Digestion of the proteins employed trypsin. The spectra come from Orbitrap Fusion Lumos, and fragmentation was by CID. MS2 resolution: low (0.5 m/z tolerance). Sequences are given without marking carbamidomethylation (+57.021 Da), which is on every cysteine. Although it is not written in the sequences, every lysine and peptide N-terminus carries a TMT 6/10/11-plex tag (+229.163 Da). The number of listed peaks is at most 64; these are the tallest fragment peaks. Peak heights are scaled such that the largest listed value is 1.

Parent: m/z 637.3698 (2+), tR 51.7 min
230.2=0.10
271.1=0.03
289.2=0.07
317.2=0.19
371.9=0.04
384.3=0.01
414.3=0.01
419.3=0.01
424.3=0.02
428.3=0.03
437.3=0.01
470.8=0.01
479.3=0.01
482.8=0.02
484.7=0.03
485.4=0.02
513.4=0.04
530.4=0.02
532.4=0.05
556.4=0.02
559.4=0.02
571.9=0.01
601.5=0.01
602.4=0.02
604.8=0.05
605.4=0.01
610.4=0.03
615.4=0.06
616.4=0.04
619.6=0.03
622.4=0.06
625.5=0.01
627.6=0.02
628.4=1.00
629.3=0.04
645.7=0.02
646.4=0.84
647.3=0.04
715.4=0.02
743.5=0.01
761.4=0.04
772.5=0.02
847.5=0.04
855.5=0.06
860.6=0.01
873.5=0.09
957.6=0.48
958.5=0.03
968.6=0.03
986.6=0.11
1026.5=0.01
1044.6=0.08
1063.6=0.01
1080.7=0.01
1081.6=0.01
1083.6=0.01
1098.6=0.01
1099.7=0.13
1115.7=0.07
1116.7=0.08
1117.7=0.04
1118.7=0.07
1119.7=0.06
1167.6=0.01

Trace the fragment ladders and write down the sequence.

Precursor record: m/z 637.3698 | charge 2+ | neutral mass 1272.725 Da.

y series, C-terminal end first, starting from the mass of water plus a proton (19.018):
y 646.4: +627.4 = an unresolved gap
y 761.4: +115.0 = D
y 957.6: +196.2 = a gap that could be P + V
What remains between the final y ion and the whole peptide (MH+)? 316.1 = S with the terminal +229.16

b ions in order from the N-terminus, measured from a proton (1.007):
b1 317.2: +316.2 = S with the terminal +229.16
b3 513.4: +196.2 = a gap that could be P + V
b5 715.4: +202.0 = a gap that could be A + M, or D + S, or T + T
b6 772.5: +57.1 = G
b7 873.5: +101.0 = T
b8 986.6: +113.1 = L/I
b9 1099.7: +113.1 = L/I
Step from the final b ion to the whole peptide (MH+ - H2O): 156.0 = R

From b 715.4, y 646.4 and the neutral mass: 87.1 = S

Combined: S{196.2}DSGTLLR. These steps give only the mass of each gap. L is written for L/I.

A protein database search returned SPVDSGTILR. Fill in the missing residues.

The gap of 196.2 is PV, calculated 196.121.
Total: 1272.724 Da calculated, 1272.725 Da from the precursor.

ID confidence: almost certain
Matched peaks: y6 646.4, y7 761.4, y9 957.6, b1 317.2, b3 513.4, b5 715.4, b6 772.5, b7 873.5, b8 986.6, b9 1099.7, b4-H2O 610.4, b7-H2O 855.5, b8-H2O 968.6, a1 289.2, y6 M+1 647.3, y9 M+1 958.5